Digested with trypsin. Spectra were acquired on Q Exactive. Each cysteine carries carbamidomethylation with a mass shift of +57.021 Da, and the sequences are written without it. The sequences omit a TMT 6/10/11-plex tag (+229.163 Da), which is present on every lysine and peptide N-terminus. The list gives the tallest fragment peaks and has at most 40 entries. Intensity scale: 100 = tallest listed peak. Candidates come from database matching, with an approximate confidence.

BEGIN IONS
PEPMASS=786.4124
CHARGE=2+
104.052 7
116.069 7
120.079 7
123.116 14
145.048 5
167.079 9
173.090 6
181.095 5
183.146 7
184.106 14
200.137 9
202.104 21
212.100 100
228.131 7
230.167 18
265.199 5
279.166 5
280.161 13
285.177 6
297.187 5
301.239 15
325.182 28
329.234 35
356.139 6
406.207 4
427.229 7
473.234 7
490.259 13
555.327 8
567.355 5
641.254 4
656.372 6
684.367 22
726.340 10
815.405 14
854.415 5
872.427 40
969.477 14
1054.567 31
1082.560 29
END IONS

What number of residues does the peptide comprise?
Its length is 12 residues.

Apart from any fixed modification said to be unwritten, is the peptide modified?
Negative.

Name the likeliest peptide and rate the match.
* VPEEMGPLPNLF	0.90

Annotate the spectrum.
104.052 -> immonium M, 120.079 -> immonium F, 230.167 -> whole tag, 279.166 -> y2, 301.239 -> a1, 325.182 -> internal LPN, 329.234 -> b1, 356.139 -> internal PEE, 473.234 -> y4-NH3, 490.259 -> y4, 555.327 -> b3, 641.254 -> internal PEEMGP, 656.372 -> a4, 684.367 -> b4, 815.405 -> b5, 854.415 -> b6-H2O, 872.427 -> b6, 969.477 -> b7, 1054.567 -> a8, 1082.560 -> b8